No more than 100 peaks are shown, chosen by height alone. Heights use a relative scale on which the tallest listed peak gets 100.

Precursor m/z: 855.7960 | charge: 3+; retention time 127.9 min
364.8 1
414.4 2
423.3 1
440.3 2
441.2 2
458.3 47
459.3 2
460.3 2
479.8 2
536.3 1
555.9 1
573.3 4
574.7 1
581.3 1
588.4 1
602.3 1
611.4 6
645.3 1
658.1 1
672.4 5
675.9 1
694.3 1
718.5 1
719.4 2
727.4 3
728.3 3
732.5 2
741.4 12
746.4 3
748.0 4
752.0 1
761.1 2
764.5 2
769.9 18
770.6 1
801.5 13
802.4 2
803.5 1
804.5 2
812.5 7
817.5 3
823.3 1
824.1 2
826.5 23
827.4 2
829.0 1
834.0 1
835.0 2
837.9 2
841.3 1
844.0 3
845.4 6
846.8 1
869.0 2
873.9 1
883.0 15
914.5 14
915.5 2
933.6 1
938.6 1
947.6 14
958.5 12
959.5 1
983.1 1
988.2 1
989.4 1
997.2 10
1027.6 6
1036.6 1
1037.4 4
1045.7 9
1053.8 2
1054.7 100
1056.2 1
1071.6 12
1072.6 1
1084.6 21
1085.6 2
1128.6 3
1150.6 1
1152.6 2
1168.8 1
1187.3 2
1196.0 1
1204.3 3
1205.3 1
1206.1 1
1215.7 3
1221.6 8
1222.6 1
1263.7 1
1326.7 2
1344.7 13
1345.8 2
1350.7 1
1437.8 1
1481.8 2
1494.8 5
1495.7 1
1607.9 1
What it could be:
* (+229.16)-TEQGTVLIGSEHGLIEVDPVSR: 0.99
Modified residues: a TMT 6/10/11-plex tag on the N-terminus; Elemental formula: C108[13C]4H186N29[15N]O38; Precursor error: +0.5 ppm; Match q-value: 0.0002; From protein: Elongator complex protein 1 (ELP1, O95163); Precursor neutral mass: 2564.366 Da; Stretches of unproven order: T1-T5, P19-R22
Peaks accounted for: 440.3 is y4-18 | 441.2 is y4-17 | 458.3 is y4 | 459.3 is y4 isotope | 573.3 is y5 | 611.4 is y11^2 | 672.4 is y6 | 741.4 is b12^2 | 746.4 is b5 | 748.0 is y14^2 | 769.9 is b13^2 | 801.5 is y7 | 802.4 is y7 isotope | 804.5 is y15^2 | 826.5 is b14^2 | 845.4 is b6 | 883.0 is b15^2 | 914.5 is y8 | 915.5 is y8 isotope | 947.6 is b16^2 | 958.5 is b7 | 959.5 is b7 isotope | 997.2 is b17^2 | 1027.6 is y9 | 1045.7 is b18-18^2 | 1054.7 is b18^2 | 1071.6 is b8 | 1072.6 is b8 isotope | 1084.6 is y10 | 1085.6 is y10 isotope | 1128.6 is b9 | 1187.3 is b21-18^2 | 1215.7 is b10 | 1221.6 is y11 | 1222.6 is y11 isotope | 1344.7 is b11 | 1345.8 is b11 isotope | 1494.8 is y14 | 1495.7 is y14 isotope

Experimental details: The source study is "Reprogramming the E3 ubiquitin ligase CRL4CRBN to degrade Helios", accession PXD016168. The biological material was derived from Homo sapiens. Sample conditions: run type: fraction series; strain: Jurkat; material: cells; health: T-cell acute lymphoblastic leukemia cell line; time: 4 hours; tmt channels: vehicle (DMSO) x3, ALV1 1 µM, ALV2 1 µM; fraction: 7. The proteins had been digested by trypsin. Acquired on Orbitrap Fusion Lumos with CID. Expect fragment mass errors of up to 0.5 m/z.